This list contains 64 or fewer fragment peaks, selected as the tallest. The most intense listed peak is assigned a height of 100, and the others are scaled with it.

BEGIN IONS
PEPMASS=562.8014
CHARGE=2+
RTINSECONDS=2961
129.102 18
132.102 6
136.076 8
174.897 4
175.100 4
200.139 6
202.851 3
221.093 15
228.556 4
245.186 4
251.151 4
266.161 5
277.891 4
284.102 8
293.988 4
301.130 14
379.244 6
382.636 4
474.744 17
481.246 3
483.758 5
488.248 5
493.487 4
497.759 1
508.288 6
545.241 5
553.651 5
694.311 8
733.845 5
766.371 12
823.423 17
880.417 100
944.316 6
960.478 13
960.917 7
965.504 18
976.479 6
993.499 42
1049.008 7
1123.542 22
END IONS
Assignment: KHIEEENLI - 99%
Theoretical neutral mass: 1123.5873 Da; Mass error: +0.8 ppm; Explained intensity: 49%; Cleavages seen: 6 of 8; From protein: Mucin-13 (MUC13, Q9H3R2); Position in protein: 452-460; Stretches of unproven order: K1-H2
Fragment annotation:
b7 880.417
b8 993.499
a8 965.504
b6 766.371
b3 379.244
b8-NH3 976.479
y1 132.102
b4 508.288
b8-H2O++ 488.248
b2 266.161
y2 245.186
internal HI 251.151

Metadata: Sample source (organism): Homo sapiens. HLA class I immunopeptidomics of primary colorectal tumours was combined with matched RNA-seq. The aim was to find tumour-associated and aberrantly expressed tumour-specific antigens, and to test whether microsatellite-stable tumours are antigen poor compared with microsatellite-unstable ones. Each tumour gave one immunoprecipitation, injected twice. The sample: material: primary tumor tissue (colon); clinical group: colorectal adenocarcinoma; extract: HLA class I peptides (W6/32 immunoprecipitation). The peptides went into the measurement without being digested by a protease. Acquisition was done on Orbitrap Ascend.